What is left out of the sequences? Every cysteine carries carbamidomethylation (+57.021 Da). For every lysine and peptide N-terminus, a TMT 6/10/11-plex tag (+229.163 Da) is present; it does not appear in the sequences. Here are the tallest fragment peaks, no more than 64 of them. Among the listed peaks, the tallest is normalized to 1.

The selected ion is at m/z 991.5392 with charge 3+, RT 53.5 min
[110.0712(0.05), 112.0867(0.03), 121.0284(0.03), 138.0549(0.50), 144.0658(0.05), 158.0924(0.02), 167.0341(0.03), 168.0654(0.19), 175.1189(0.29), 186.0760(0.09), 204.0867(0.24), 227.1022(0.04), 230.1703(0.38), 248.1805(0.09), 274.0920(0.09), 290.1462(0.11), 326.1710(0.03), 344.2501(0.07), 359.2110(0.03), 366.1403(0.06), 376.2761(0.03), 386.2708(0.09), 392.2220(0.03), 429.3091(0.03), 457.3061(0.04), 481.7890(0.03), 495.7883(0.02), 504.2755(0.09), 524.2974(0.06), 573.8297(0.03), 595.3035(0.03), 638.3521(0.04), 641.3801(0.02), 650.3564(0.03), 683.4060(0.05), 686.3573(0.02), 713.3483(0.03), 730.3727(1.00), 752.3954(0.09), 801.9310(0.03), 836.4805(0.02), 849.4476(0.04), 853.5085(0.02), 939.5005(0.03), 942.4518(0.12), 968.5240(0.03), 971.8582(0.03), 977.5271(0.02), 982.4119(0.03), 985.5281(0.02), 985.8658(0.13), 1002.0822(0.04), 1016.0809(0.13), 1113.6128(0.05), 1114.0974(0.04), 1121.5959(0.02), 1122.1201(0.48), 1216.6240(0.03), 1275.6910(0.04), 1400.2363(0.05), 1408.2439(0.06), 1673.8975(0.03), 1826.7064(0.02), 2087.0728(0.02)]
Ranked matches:
* RAPELGHGVEGGNVAKPDPEVTER	99%
Matched intensity: 62%
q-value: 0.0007
Protein: Hemopexin (HPX, Q3SZV7)
Organism: Bos taurus
Measured neutral mass: 2971.596 Da
Termini: one end was not made by the enzyme
Interpreted peaks:
[110.0712(0.05) imm. H, 112.0867(0.03) imm. R-NH3, 121.0284(0.03) ?, 138.0549(0.50) ?, 144.0658(0.05) ?, 158.0924(0.02) y1-NH3+, 167.0341(0.03) ?, 168.0654(0.19) ?, 175.1189(0.29) y1+, 186.0760(0.09) ?, 204.0867(0.24) ?, 227.1022(0.04) internal PE, 230.1703(0.38) intact tag, 248.1805(0.09) ?, 274.0920(0.09) ?, 290.1462(0.11) ?, 326.1710(0.03) internal PEV, 344.2501(0.07) ?, 359.2110(0.03) ?, 366.1403(0.06) ?, 376.2761(0.03) ?, 386.2708(0.09) b1+, 392.2220(0.03) ?, 429.3091(0.03) a2+, 457.3061(0.04) b2+, 481.7890(0.03) ?, 495.7883(0.02) b7++, 504.2755(0.09) y4+, 524.2974(0.06) b8++, 573.8297(0.03) b9++, 595.3035(0.03) ?, 638.3521(0.04) b10++, 641.3801(0.02) internal AKPD, 650.3564(0.03) y9++, 683.4060(0.05) b4+, 686.3573(0.02) ?, 713.3483(0.03) y6-NH3+, 730.3727(1.00) y6+, 752.3954(0.09) b13++, 801.9310(0.03) b14++, 836.4805(0.02) b6-NH3+, 849.4476(0.04) y14++, 853.5085(0.02) b6+, 939.5005(0.03) ?, 942.4518(0.12) y8+, 968.5240(0.03) ?, 971.8582(0.03) ?, 977.5271(0.02) ?, 982.4119(0.03) ?, 985.5281(0.02) precursor-H2O+++, 985.8658(0.13) precursor-NH3+++, 1002.0822(0.04) ?, 1016.0809(0.13) b16++, 1113.6128(0.05) b18-NH3++, 1114.0974(0.04) ?, 1121.5959(0.02) ?, 1122.1201(0.48) b18++, 1216.6240(0.03) ?, 1275.6910(0.04) b10+, 1400.2363(0.05) ?, 1408.2439(0.06) ?, 1673.8975(0.03) b15+, 1826.7064(0.02) ?, 2087.0728(0.02) ?]

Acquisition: The sample was obtained from Bos taurus. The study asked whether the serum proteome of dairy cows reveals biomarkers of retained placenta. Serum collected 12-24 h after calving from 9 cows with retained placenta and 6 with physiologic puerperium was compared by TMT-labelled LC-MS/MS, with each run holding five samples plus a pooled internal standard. Recorded for this sample: material: serum; time: 12-24 h after calving; mixed groups: retained placenta and physiologic puerperium samples plus pooled internal standard. Proteins were subjected to digestion with trypsin. The measurements were made on Q Exactive.